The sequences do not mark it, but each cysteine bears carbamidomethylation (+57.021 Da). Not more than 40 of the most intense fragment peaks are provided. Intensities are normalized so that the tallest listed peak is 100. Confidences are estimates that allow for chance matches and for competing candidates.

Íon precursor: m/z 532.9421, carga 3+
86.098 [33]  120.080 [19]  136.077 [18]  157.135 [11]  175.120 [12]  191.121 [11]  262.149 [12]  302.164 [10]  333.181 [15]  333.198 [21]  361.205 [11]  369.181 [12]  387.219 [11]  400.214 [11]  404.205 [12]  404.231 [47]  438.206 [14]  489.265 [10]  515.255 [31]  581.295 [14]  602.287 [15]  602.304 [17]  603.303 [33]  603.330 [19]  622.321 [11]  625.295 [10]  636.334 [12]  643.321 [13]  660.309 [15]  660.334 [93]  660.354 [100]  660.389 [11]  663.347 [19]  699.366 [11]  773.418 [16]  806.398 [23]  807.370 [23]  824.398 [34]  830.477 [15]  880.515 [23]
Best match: QASVFSFGLGAQAASR
Confidence: confident
Molecular formula: C70H109N21O22
Calculated mass: 1595.8056 Da
Precursor error: -0.7 ppm
Matched intensity: 53%
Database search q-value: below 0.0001
Source protein: Collagen alpha-3(VI) chain (COL6A3, P12111)
Organism: Homo sapiens
Order taken from the database: Q1-A2, S3-S6, F7-G8, A11-Q12
Peaks accounted for: 660.334: y7; 404.231: y4; 824.398: b8; 86.098: Imm-L/I; 515.255: b5-H2O; 807.370: b8-NH3; 806.398: b8-H2O; 603.330: y6; 120.080: Imm-F; 773.418: y8; 602.287: b6-H2O; 643.321: y7-NH3; 175.120: y1; 262.149: y2; 369.181: b4-NH3; 387.219: y8++; 699.366: y14++; 489.265: y10++; 302.164: y6++

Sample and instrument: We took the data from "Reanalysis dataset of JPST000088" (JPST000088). The specimen is from Homo sapiens. The sample was digested using trypsin. Run on TripleTOF 5600.